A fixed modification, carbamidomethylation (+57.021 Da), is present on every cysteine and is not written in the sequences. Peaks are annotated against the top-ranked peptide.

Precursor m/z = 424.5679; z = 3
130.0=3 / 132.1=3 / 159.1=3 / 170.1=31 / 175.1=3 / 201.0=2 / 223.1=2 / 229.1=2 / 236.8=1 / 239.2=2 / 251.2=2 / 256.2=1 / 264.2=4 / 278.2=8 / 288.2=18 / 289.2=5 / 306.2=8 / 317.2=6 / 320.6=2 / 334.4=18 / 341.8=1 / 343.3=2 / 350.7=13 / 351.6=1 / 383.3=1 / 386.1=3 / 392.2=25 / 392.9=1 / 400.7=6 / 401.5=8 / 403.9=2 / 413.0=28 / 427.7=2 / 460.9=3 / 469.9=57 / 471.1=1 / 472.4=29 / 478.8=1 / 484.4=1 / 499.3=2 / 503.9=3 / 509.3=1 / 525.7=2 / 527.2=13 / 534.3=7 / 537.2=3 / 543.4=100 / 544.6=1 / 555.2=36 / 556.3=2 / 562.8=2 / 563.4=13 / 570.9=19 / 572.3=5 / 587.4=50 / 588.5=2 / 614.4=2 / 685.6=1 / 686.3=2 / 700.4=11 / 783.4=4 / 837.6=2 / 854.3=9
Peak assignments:
mz,ion
175.1,y1
288.2,y2
401.5,y3
472.4,y4
587.4,y5
700.4,y6
350.7,y6²⁺
837.6,y7
469.9,y8²⁺
543.4,y9²⁺
572.3,b4
400.7,b6²⁺
460.9,y8-H2O²⁺
534.3,y9-H2O²⁺
306.2,a2
334.4,b5-H2O²⁺ or b2
588.5,y5 iso1
Hits:
* WFTHIDALLR [0.99]
Modified residues: none
Precursor mass error: -0.3 ppm
Share of listed intensity explained: 57%
Bond coverage: 9 of 9
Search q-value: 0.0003
Observed mass: 1270.682 Da
Residues whose order the peaks leave open: none

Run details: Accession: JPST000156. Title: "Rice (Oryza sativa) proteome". Species of origin: Oryza sativa. Sample details: material: undifferentiated cultured cells; extract: tryptic digest. enzyme=trypsin. Data acquired on LTQ Orbitrap. The fragment scans are low resolution (about ±0.5 m/z).